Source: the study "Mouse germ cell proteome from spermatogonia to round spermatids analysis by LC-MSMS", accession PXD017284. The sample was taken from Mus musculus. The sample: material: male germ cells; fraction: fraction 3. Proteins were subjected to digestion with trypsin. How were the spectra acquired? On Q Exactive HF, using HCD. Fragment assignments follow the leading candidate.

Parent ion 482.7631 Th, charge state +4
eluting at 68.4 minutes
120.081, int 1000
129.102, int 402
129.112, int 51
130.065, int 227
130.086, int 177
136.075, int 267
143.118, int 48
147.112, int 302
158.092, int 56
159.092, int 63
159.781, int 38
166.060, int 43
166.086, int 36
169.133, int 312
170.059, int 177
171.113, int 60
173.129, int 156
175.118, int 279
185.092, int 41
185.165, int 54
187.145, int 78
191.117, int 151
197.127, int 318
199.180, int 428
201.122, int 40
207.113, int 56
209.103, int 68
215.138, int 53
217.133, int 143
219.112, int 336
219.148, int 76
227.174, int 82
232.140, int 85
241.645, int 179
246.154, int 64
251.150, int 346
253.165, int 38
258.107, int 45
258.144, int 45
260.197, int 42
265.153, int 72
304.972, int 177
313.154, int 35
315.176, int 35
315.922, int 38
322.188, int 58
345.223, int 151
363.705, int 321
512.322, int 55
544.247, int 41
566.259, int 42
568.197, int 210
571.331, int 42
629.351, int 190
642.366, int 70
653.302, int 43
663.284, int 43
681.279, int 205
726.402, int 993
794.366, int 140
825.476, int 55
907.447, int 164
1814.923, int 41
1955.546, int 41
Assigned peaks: y1 +R (175.118) | y2 +G (232.140) | y3 +L (345.223) | y4++ +H (241.645) | y5 +F (629.351) | y5++ (315.176) | y6 +P (726.402) | y6++ (363.705) | y7 +V (825.476) | b2 +LI (227.174) | b8 (907.447) | y1-NH3 (158.092) | a2 (199.180) | int. LG-CO (143.118) | int. PV-CO (169.133) | int. LG (171.113) | int. PV (197.127) | int. HA (209.103) | int. LH (251.150) | int. LHA (322.188) | imm F (120.081) | imm R (129.112)
Matches: {"LILHAEDDPVVPFHLGR": "99%"}
Molecular formula: C89H138N24O24 | Error: -4.3 ppm | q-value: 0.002 | Neutral mass: 1927.023 Da | Stretches of unproven order: L3-D8, P9-V10